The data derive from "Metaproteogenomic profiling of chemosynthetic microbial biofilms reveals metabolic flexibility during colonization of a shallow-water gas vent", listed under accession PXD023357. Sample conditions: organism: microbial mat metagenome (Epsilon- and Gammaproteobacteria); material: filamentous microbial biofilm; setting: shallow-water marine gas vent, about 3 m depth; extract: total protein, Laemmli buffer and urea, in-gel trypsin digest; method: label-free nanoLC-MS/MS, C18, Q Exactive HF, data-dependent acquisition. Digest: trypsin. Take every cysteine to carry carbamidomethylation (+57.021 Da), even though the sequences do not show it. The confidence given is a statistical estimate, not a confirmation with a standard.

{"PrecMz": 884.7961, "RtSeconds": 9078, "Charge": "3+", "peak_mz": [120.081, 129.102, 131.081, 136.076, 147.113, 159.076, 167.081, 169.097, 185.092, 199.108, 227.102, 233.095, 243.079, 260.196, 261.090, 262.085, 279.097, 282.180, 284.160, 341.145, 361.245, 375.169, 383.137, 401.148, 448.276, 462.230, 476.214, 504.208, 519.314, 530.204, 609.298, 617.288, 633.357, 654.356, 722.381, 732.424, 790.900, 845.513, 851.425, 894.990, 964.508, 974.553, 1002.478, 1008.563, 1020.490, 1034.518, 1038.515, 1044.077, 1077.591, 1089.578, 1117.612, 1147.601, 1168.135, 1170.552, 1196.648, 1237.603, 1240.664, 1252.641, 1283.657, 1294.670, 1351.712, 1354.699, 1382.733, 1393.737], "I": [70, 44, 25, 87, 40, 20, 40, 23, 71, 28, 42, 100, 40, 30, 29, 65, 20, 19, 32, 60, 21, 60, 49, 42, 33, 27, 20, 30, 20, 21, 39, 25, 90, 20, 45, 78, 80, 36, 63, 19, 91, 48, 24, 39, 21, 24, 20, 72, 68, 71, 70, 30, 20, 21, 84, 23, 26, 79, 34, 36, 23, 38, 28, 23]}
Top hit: EMGTFANLRPAIVYDELVNASTLK
P(correct): 99%
Formula: C118H190N30O37S
Theoretical neutral mass: 2651.3629 Da
Matched intensity: 55%
Cleavages seen: 19 of 23
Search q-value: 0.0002
Measured neutral mass: 2651.366 Da
Ion assignments: 120.081 = imm. F, 129.102 = y1-H2O, 131.081 = int GT-CO, 136.076 = imm. Y, 147.113 = y1, 159.076 = int GT, 169.097 = int PA, 233.095 = a2, 243.079 = b2-H2O, 260.196 = y2, 261.090 = b2, 279.097 = int YD, 282.180 = int PAI, 361.245 = y3, 401.148 = b4-H2O, 448.276 = y4, 519.314 = y5, 633.357 = y6, 732.424 = y7, 845.513 = y8, 894.990 = y16^2, 974.553 = y9, 1002.478 = b9-H2O, 1008.563 = y18^2, 1020.490 = b9, 1044.077 = y19^2, 1089.578 = y10, 1117.612 = y20^2, 1168.135 = y21^2, 1196.648 = y22^2, 1252.641 = y11, 1283.657 = b12-H2O, 1351.712 = y12, 1382.733 = b13-H2O